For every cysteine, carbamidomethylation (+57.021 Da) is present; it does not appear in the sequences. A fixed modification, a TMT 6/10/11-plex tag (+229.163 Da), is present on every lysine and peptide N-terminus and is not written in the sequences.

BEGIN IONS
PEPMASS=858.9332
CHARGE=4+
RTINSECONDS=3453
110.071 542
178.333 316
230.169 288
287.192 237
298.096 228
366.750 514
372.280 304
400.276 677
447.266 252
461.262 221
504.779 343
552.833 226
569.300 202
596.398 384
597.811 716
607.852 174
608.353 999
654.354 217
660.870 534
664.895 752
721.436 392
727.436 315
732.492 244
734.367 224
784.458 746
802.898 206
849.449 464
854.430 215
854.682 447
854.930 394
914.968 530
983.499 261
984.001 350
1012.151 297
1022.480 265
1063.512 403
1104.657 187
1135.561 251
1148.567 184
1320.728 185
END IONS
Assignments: 732.492: y4, 366.750: y4++, 1104.657: y8, 552.833: y8++, 1320.728: y10 +SE, 660.870: y10++, 849.449: y13++ +YVD, 914.968: y14++ +M, 983.499: y15++ +H, 1063.512: y16++ +C, 1148.567: y18++ +GI, 287.192: b1 +G, 400.276: b2 +I, 596.398: b4 +PV, 727.436: b5 +M, 784.458: b6 +G, 461.262: b7++ +H, 504.779: b8++ +S, 569.300: b9++ +E, 597.811: b10++ +G, 654.354: b11++ +I, 734.367: b12++ +C, 802.898: b13++ +H, 608.353: y9-H2O++, 372.280: a2, 854.430: precursor-H2O++++, 854.682: precursor-NH3++++, 298.096: CH internal, 110.071: H immonium, 230.169: cleaved tag, 854.930: precursor-NH3++++ isotope, 984.001: y15++ isotope
Match: GIPVMGHSEGICHMYVDSEASVDKVTR
Reliability: 0.99
Could also be: none in contention
Mods: only the fixed ones
Monoisotopic mass: 3431.7042 Da
Explained intensity: 82%
Bond coverage: 16 of 26
From protein: Delta-1-pyrroline-5-carboxylate synthase (ALDH18A1, P54886)
Residues: 573-599

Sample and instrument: The sample analysed here came from Homo sapiens. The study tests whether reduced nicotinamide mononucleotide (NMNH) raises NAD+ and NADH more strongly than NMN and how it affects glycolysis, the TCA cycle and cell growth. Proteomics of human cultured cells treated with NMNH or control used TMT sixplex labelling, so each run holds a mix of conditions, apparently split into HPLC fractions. Cleaved with trypsin. MS/MS on Orbitrap Fusion Lumos, fragmentation by HCD.